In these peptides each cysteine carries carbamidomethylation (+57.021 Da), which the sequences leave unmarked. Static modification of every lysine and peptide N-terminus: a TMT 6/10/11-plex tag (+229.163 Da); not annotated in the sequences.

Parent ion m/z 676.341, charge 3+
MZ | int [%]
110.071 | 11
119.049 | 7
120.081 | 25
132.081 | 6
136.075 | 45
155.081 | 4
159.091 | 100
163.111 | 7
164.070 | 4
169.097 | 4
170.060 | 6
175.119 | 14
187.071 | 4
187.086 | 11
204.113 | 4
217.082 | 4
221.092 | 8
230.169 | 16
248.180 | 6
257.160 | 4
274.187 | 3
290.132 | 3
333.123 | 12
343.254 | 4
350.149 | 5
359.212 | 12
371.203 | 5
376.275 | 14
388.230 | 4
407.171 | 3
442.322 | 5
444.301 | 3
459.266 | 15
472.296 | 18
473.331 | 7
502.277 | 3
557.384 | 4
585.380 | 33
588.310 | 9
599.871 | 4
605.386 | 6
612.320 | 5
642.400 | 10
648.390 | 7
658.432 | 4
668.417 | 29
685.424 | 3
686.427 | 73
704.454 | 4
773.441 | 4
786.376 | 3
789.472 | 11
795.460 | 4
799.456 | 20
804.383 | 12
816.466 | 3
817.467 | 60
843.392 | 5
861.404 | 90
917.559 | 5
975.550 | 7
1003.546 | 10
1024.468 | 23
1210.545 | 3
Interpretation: ELLTMW(ox)FGESEANVR (98%)
Intensity explained: 69%
Bonds covered: 12 of 14
Organism: Mus musculus
Measured neutral mass: 2026.001 Da
Specificity: one end was not made by the enzyme
Stretches of unproven order: W6-F7, E9-S10
Explained peaks: 120.081 -> Imm-F, 159.091 -> Imm-W, 175.119 -> y1, 187.071 -> int. GE, 217.082 -> int. ES, 230.169 -> tag ion, 257.160 -> y2-NH3, 274.187 -> y2, 350.149 -> int. W(ox)F, 359.212 -> b1, 371.203 -> y3-NH3, 388.230 -> y3, 407.171 -> int. W(ox)FG, 444.301 -> a2, 459.266 -> y4, 472.296 -> b2, 557.384 -> a3, 585.380 -> b3, 588.310 -> y5, 658.432 -> a4, 668.417 -> b4-H2O, 686.427 -> b4, 786.376 -> y7-H2O, 789.472 -> a5, 799.456 -> b5-H2O, 804.383 -> y7, 817.467 -> b5, 843.392 -> y8-H2O, 861.404 -> y8, 1210.545 -> y10

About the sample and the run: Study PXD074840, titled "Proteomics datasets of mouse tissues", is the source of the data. The sample was prepared from Mus musculus. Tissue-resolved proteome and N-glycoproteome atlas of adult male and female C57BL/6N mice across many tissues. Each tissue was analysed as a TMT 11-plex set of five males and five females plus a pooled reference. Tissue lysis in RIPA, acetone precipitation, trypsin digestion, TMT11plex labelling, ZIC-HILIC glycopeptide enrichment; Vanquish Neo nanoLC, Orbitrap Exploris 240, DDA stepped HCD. Sample details: strain: C57BL/6N; sex: male and female mixed in TMT set. Digestion of the proteins employed trypsin. Fragmentation was carried out by HCD, with Orbitrap Exploris 240 as the instrument.